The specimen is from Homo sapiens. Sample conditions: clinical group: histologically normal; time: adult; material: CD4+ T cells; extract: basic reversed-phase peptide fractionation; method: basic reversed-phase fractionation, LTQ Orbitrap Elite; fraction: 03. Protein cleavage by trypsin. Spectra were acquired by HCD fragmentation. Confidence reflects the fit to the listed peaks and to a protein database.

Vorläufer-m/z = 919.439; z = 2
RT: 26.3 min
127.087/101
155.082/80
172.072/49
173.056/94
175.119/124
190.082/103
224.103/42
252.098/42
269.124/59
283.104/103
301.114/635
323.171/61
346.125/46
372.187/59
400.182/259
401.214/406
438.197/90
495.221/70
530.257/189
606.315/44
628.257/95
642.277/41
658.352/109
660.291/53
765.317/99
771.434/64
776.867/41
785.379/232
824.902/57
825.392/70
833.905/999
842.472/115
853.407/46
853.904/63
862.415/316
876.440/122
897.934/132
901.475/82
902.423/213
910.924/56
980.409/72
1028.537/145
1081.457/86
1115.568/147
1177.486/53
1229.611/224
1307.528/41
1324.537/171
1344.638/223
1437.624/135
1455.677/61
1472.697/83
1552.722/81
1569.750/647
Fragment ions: 127.087 [internal-GP-CO]; 155.082 [internal-GP]; 172.072 [b2]; 175.119 [y1]; 269.124 [b3]; 323.171 [internal-PPQ]; 401.214 [y3]; 438.197 [internal-PPQD]; 530.257 [y4]; 658.352 [y5]; 771.434 [y6]; 776.867 [y14-NH3^2]; 785.379 [y14^2]; 824.902 [y15-H2O^2]; 825.392 [y15-NH3^2]; 833.905 [y15^2]; 842.472 [y7]; 853.407 [y16-H2O^2]; 853.904 [y16-NH3^2]; 862.415 [y16^2]; 910.924 [prec-NH3^2]; 1028.537 [y9]; 1115.568 [y10]; 1229.611 [y11]; 1344.638 [y12]; 1455.677 [y13-NH3]; 1472.697 [y13]; 1552.722 [y14-NH3]; 1569.750 [y14]
Rank 1: [Carbamyl]-AGPPQDNSGEALKEPER (0.99)
Modifications: carbamylation on the N-terminus
Intensity explained: 63%
Backbone bonds with an ion: 14 of 16